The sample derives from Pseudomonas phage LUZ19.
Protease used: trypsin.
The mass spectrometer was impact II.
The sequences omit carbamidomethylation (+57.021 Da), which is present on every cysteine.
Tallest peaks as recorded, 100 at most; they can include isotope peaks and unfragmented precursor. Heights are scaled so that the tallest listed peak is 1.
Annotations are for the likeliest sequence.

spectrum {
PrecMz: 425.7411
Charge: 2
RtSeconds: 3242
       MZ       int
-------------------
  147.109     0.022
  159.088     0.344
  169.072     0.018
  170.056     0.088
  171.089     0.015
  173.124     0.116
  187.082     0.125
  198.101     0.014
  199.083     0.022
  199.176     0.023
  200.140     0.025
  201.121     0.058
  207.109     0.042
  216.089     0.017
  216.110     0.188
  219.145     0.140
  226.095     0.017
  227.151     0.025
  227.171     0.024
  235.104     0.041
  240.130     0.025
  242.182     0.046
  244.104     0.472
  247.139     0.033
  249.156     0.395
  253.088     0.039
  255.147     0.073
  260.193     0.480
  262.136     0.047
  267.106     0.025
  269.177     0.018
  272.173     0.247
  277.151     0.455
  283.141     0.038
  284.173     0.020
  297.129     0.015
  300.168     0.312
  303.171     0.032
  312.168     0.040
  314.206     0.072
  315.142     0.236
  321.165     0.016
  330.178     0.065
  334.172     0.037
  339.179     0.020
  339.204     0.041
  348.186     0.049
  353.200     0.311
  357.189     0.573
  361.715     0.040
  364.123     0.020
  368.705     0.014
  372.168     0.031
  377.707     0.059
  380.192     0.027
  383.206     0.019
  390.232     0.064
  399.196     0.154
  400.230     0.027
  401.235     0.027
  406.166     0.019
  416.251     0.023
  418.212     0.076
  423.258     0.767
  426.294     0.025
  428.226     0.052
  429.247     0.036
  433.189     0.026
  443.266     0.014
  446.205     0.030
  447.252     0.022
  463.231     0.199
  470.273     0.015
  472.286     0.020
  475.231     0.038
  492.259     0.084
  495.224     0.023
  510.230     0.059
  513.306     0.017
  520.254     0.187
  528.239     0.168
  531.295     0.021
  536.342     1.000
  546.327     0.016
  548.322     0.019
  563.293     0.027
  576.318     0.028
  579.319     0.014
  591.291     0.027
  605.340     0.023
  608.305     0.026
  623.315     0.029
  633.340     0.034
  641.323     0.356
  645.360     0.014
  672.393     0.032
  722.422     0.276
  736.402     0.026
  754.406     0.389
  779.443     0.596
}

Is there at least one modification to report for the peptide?
No, none.

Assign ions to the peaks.
260.193 y(2) | 423.258 y(3) | 536.342 y(4) | 722.422 y(5) | 361.715 y(5)²⁺ | 779.443 y(6) | 315.142 b(3) | 428.226 b(4) | 591.291 b(5) | 353.200 y(5)-NH3²⁺ | 297.129 b(3)-H2O | 400.230 a(4) | 563.293 a(5) | 357.189 internal GWL | 463.231 internal WLY | 520.254 internal GWLY | 576.318 internal WLYI

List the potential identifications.
  AGWLYIK (98%)

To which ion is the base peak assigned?
At m/z 536.342: y(4), corresponding to the last 4 residues (LYIK), charge 1+.

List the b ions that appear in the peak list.
b3, b4 and b5.